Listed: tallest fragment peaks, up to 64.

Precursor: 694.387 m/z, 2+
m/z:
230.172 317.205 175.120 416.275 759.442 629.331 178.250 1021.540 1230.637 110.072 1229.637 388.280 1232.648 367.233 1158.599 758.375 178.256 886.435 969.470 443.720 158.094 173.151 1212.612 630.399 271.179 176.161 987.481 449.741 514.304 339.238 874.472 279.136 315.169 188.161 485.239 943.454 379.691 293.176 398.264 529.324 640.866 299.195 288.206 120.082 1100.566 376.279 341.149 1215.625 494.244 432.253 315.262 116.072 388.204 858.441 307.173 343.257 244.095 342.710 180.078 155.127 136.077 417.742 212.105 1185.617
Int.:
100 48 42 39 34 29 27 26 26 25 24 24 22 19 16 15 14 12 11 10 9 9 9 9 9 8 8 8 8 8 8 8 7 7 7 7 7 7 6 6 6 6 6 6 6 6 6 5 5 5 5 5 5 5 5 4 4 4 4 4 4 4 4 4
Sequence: (tmt)-HFDEQTLLR
Conf.: high
Cleavages seen: 8 of 8
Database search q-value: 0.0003
Protein: Glutamyl-tRNA(Gln) amidotransferase subunit A (gatA, B8FXM3)
Position in protein: 461-469
Precursor neutral mass: 1386.759 Da
Residues whose order the peaks leave open: none
Assignments:
110.072	Imm-H
120.082	Imm-F
158.094	y1-17
175.120	y1
230.172	whole tag
271.179	y2-17
288.206	y2
339.238	a1
367.233	b1
379.691	b4^2+
443.720	b5^2+
485.239	b6-18^2+
494.244	b6^2+
514.304	b2
629.331	b3
630.399	y5
758.375	b4
759.442	y6
858.441	a5
874.472	y7
886.435	b5
969.470	b6-18
987.481	b6
1021.540	y8
1100.566	b7

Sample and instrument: The analysed material came from Desulfitobacterium hafniense DCB-2. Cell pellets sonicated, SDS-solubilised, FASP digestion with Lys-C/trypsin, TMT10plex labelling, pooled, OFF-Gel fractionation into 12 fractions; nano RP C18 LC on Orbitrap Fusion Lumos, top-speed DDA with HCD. Experimental condition: strain: DCB-2; material: cells; extract: OFF-Gel peptide fraction; fraction: 05. The protein sample was treated with trypsin for digestion. How were the spectra acquired? On Orbitrap Fusion Lumos, using HCD.